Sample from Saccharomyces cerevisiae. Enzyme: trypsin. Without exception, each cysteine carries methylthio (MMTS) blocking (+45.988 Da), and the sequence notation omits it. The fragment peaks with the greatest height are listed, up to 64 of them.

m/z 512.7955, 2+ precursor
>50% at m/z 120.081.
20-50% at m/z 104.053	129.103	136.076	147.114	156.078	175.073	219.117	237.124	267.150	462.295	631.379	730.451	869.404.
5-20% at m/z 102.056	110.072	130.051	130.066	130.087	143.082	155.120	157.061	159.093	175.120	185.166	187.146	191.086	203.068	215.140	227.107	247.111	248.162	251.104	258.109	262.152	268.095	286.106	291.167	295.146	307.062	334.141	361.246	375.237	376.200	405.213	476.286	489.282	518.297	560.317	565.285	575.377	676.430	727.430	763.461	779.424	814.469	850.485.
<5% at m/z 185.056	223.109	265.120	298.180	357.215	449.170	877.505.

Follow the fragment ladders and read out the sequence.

The uncharged mass of the precursor at m/z 512.7955 (2+) is 1023.576 Da.

From the C-terminus, the y series, with water plus one proton (19.018) as its origin:
y1 147.114: +128.096 = K
y3 291.167: +144.053 = a gap consistent with G + S
y4 405.213: +114.046 = N
y5 518.297: +113.084 = L/I
y6 631.379: +113.082 = L/I
y7 730.451: +99.072 = V
Going from the last y ion to the whole peptide (MH+): 294.13 = a mass that would fit F + F

So far the sequence reads [gap 294.13]VLLN[gap 144.053]K, with masses in place of the unread parts. Leu and Ile weigh the same, so both are written L.

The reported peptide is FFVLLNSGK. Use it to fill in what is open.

- FF: calculated 294.137, observed 294.13
- SG: calculated 144.053, observed 144.053
Total: 1023.575 Da calculated, 1023.576 Da from the precursor.

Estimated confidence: 99%
Annotation: 120.081 (immonium F), 129.103 (y1-H2O), 130.087 (y1-NH3), 147.114 (y1), 267.150 (a2), 291.167 (y3), 295.146 (b2), 357.215 (y7-NH3^2+), 376.200 (b3-H2O), 405.213 (y4), 518.297 (y5), 631.379 (y6), 730.451 (y7)